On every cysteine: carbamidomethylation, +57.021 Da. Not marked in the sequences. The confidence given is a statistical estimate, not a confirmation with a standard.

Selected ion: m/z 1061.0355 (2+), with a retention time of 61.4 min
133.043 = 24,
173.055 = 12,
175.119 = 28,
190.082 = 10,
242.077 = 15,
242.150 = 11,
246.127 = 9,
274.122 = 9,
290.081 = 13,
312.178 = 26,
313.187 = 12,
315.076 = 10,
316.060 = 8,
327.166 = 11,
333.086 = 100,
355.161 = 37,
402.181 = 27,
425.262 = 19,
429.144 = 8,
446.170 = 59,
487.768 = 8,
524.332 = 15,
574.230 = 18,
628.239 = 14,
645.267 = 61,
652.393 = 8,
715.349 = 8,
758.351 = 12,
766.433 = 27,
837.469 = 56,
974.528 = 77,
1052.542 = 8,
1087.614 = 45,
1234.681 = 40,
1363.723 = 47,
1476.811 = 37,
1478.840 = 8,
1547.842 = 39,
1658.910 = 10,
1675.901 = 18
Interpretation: [Carbamyl]-ECLQALEFLHANQVIHR, 99%
Modified residues: carbamylation on the N-terminus
Formula: C92H145N29O27S
Calculated mass: 2120.0585 Da
Error: -1.0 ppm
Backbone bonds with an ion: 16 of 16
Protein match: Serine/threonine-protein kinase PAK 2 (PAK2, Q13177)
Residues: 351-367
Species: Homo sapiens
Precursor neutral mass: 2120.056 Da
Annotated peaks:
- y1+ +R, 175.119
- y2+ +H, 312.178
- y3+ +I, 425.262
- y4+ +V, 524.332
- y5+ +Q, 652.393
- y6+ +N, 766.433
- y7+ +A, 837.469
- y8+ +H, 974.528
- y8++, 487.768
- y9+ +L, 1087.614
- y10+ +F, 1234.681
- y11+ +E, 1363.723
- y12+ +L, 1476.811
- y13+ +A, 1547.842
- y14+ +Q, 1675.901
- b1+ +[Carbamyl]-E, 173.055
- b2+ +C, 333.086
- b3+ +L, 446.170
- b4+ +Q, 574.230
- b5+ +A, 645.267
- b6+ +L, 758.351
- b2-H2O+, 315.076
- b5-NH3+, 628.239
- int LQ, 242.150
- int CL-CO, 246.127
- int CL, 274.122
- int LQA, 313.187
- int CLQ, 402.181
- immonium C(cam), 133.043

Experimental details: The biological source of the sample is Homo sapiens. Conditions of this sample: clinical group: histologically normal; time: adult; material: monocytes; extract: basic reversed-phase peptide fractionation; method: basic reversed-phase fractionation, LTQ Orbitrap Elite; fraction: 20. For digestion, trypsin was used. Fragmentation method: HCD.